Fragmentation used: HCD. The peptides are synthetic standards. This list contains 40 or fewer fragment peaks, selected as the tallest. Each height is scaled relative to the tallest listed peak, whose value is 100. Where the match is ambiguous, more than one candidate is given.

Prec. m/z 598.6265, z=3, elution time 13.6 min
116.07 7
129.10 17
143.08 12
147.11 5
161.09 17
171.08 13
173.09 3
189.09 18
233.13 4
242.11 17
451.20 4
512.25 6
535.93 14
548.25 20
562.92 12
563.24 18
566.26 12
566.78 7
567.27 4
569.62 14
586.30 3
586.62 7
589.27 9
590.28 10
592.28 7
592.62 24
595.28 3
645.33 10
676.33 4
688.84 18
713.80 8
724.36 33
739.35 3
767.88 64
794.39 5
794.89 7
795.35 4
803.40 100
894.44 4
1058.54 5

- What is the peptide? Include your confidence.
  STASASPRSC(cam)LKPSC(cam)GK
ID confidence: high, 99%

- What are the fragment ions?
  147.11 y(1); 451.20 y(4); 548.25 y(5); 645.33 y(11)(2+); 688.84 y(12)(2+); 724.36 y(13)(2+); 767.88 y(14)(2+); 512.25 y(14)(3+); 803.40 y(15)(2+); 535.93 y(15)(3+); 569.62 y(16)(3+); 189.09 b(2); 129.10 y(1)-H2O; 794.39 y(15)-H2O(2+); 794.89 y(15)-NH3(2+); 171.08 b(2)-H2O; 242.11 b(3)-H2O; 161.09 a(2); 592.62 precursor-H2O(3+); 173.09 int. TA